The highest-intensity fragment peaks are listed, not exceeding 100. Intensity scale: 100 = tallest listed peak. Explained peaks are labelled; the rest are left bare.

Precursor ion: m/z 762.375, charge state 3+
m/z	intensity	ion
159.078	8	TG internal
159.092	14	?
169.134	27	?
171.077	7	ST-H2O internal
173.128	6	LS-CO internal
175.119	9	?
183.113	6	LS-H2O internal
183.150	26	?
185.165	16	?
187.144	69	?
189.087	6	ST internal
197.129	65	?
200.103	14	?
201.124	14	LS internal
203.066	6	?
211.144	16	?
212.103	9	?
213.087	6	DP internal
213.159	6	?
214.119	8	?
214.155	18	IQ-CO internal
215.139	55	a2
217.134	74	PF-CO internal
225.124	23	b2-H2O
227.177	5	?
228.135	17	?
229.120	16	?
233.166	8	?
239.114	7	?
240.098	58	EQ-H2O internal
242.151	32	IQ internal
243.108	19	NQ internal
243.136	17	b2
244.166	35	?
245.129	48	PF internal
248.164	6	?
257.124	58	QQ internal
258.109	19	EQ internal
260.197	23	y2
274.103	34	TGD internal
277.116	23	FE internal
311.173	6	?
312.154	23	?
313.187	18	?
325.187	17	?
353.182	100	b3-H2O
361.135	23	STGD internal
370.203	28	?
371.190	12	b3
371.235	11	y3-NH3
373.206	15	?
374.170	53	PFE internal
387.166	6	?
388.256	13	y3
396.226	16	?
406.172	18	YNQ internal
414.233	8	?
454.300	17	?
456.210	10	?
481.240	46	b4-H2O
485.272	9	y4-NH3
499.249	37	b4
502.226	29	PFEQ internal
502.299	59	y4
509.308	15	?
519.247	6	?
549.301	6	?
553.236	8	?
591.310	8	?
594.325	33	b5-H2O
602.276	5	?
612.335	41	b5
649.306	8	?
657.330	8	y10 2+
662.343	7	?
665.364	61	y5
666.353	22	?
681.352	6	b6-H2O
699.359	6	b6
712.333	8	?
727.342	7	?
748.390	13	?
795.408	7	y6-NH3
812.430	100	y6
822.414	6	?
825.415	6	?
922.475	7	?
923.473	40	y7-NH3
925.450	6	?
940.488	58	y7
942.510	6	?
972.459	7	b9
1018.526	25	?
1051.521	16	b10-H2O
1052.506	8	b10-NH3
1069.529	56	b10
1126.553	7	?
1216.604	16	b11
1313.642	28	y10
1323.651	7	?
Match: EIQQLSTGDPFEQFYNQLK (confidence 0.99)
Precursor neutral mass: 2284.103 Da

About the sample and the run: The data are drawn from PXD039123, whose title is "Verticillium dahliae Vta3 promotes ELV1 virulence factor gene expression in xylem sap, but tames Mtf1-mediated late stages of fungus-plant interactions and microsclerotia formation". Derived from Verticillium dahliae JR2. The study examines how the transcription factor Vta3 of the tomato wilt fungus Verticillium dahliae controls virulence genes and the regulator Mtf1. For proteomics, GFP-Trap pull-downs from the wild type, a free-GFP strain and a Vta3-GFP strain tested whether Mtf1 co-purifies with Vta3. Recorded for this sample: strain: JR2; material: mycelium; medium: potato dextrose medium; time: 5 days growth; extract: GFP-Trap pull-down eluate. Digestion enzyme: trypsin. Spectra were acquired on Q Exactive HF. These are deconvoluted peaks, so an ion of higher charge, the precursor included, can appear at its 1+ m/z.